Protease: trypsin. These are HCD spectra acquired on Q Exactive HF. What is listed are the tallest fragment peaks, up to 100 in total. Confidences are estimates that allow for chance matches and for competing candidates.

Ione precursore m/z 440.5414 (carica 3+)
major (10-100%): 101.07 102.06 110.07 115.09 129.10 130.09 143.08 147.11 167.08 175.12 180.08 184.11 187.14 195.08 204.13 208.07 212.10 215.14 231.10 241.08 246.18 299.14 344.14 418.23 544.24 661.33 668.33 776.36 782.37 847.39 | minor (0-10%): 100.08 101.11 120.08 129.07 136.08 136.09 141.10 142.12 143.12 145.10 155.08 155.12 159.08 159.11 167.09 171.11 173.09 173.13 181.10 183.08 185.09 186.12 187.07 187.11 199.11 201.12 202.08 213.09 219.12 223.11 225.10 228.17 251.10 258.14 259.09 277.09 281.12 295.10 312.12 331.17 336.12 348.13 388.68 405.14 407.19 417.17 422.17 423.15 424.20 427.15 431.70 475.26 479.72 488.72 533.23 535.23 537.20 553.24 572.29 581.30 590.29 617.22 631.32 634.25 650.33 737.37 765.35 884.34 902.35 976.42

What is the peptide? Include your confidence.
TIEEADADRDGK (very strong, 99%)

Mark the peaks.
147.11	y1
204.13	y2
475.26	y4
590.29	y5
661.33	y6
331.17	y6(2+)
776.36	y7
388.68	y7(2+)
847.39	y8
424.20	y8(2+)
488.72	y9(2+)
553.24	y10(2+)
215.14	b2
129.10	y1-18
130.09	y1-17
186.12	y2-18
187.11	y2-17
479.72	y9-18(2+)
544.24	y10-18(2+)
187.14	a2
101.11	Imm-K
102.06	Imm-E

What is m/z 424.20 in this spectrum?
m/z 424.20 is assigned as y8(2+), that is, the last 8 residues (ADADRDGK), charge 2+.